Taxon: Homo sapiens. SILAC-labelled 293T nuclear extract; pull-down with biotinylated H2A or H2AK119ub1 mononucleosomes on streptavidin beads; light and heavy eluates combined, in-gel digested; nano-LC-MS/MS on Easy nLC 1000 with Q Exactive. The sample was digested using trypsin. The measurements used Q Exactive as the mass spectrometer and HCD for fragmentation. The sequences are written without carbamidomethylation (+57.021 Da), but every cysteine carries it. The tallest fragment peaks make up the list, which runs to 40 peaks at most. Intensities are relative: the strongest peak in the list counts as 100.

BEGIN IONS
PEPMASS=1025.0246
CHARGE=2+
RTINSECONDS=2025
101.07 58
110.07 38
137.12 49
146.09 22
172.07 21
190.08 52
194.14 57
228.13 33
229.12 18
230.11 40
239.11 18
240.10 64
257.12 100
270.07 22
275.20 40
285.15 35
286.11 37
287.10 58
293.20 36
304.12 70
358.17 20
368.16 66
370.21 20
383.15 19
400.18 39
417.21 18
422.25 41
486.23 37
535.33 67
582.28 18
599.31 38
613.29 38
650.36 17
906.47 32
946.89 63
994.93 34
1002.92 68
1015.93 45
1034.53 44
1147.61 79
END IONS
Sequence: GK(+8)VEIDQQQLTQQQLNGN
Match confidence: 99%
Also possible: none close
Modified residues: a heavy SILAC label on K2; Formula: C78[13C]6H141N25[15N]2O32; Error: -1.5 ppm; Explained intensity: 53%; Bond coverage: 11 of 17; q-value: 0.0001; From protein: PHD finger protein 6 (PHF6, Q8IWS0); Protein positions: 348-365; Stretches of unproven order: G1-K2, T11-Q14, G17-N18
Peaks accounted for:
101.07  Q immonium
172.07  y2-H2O
190.08  y2
194.14  b2
275.20  b3-H2O
285.15  internal LNG
286.11  y3-H2O
287.10  y3-NH3
293.20  b3
304.12  y3
358.17  internal TQQ
370.21  internal QQL
400.18  y4-NH3
417.21  y4
422.25  b4
486.23  internal TQQQ
535.33  b5
650.36  b6
906.47  b8
1034.53  b9
1147.61  b10